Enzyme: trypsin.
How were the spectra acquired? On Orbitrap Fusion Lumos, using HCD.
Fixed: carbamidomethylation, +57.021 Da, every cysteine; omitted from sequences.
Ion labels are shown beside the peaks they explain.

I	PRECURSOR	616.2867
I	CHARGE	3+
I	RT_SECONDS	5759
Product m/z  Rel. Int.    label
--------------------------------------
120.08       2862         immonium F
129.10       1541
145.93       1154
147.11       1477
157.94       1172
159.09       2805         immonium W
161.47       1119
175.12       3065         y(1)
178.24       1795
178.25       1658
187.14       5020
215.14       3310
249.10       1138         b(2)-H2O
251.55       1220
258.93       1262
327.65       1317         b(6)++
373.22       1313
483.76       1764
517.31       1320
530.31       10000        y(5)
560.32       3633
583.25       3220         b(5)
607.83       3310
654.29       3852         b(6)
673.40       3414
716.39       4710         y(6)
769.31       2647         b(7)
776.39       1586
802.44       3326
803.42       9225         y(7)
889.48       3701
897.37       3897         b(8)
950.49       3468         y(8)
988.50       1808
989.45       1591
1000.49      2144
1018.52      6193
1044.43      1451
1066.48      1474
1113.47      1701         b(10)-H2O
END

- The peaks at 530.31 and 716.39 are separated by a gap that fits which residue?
  The separation is 186.08, consistent with tryptophan (W) at residue mass 186.08.

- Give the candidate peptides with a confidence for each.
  {"HETSQADQFSWGIANR": "secure"}

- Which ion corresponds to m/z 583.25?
  m/z 583.25 is assigned as b(5), that is, the first 5 residues (HETSQ), charge 1+.

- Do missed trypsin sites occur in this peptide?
  It has none.